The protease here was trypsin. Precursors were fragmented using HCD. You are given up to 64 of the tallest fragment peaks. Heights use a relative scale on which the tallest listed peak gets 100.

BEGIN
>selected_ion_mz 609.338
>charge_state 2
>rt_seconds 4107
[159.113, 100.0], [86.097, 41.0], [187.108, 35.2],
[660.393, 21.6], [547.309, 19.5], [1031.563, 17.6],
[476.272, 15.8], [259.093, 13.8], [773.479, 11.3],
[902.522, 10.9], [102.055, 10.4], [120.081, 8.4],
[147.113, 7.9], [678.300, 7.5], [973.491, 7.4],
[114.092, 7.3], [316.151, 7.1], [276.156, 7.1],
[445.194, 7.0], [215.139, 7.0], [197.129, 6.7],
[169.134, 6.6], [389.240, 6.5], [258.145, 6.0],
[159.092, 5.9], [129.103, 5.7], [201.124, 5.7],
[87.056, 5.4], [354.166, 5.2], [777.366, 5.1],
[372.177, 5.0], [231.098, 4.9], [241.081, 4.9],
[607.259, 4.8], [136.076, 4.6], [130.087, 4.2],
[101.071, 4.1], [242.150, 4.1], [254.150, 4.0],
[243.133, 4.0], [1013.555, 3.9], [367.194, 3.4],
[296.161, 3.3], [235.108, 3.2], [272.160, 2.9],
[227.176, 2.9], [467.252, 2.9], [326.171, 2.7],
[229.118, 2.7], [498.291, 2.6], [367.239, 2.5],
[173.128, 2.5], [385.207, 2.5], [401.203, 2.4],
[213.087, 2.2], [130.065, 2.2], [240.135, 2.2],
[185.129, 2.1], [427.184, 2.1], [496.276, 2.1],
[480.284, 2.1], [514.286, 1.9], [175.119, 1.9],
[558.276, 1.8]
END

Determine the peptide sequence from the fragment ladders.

Precursor record: m/z 609.338 | charge 2+ | neutral mass 1216.661 Da.

y ions, from the C-terminus, starting at water plus a proton (19.018):
y1 147.113: +128.095 = K
y2 276.156: +129.043 = E
y3 389.240: +113.084 = L/I
y4 476.272: +87.032 = S
y5 547.309: +71.037 = A
y6 660.393: +113.084 = L/I
y7 773.479: +113.086 = L/I
y8 902.522: +129.043 = E
y9 1031.563: +129.041 = E
From the final y ion to the full peptide (MH+): 186.11 = a gap that fits S + V (order open)

b series, N-terminal end first, starting from the mass of a proton (1.007):
b2 187.108: +186.101 = a gap that fits S + V (order open)
b3 316.151: +129.043 = E
b4 445.194: +129.043 = E
b5 558.276: +113.082 = L/I

Reading, N- to C-terminus: <gap 186.101>EELLASLEK (unresolved stretches are given as masses). I and L are not distinguished.

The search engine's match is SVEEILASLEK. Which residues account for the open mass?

- SV: calculated 186.100, observed 186.101
Calculated mass 1216.655 Da; observed 1216.661 Da.

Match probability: 99%
Fragment annotation: 147.113 y1 +K | 276.156 y2 +E | 389.240 y3 +L | 476.272 y4 +S | 547.309 y5 +A | 660.393 y6 +L | 773.479 y7 +I | 902.522 y8 +E | 1031.563 y9 +E | 187.108 b2 +SV | 316.151 b3 +E | 445.194 b4 +E | 558.276 b5 +I | 129.103 y1-18 | 130.087 y1-17 | 258.145 y2-18 | 1013.555 y9-18 | 427.184 b4-18 | 159.113 a2 | 173.128 internal-SL-28 | 185.129 internal-LA | 201.124 internal-SL | 215.139 internal-EI-28 | 227.176 internal-IL | 229.118 internal-VE | 231.098 internal-EE-28 | 241.081 internal-EE-18 | 243.133 internal-EI | 254.150 internal-LAS-18 | 259.093 internal-EE | 272.160 internal-LAS | 354.166 internal-EEI-18 | 372.177 internal-EEI | 401.203 internal-ASLE | 86.097 imm(L/I) | 102.055 imm(E)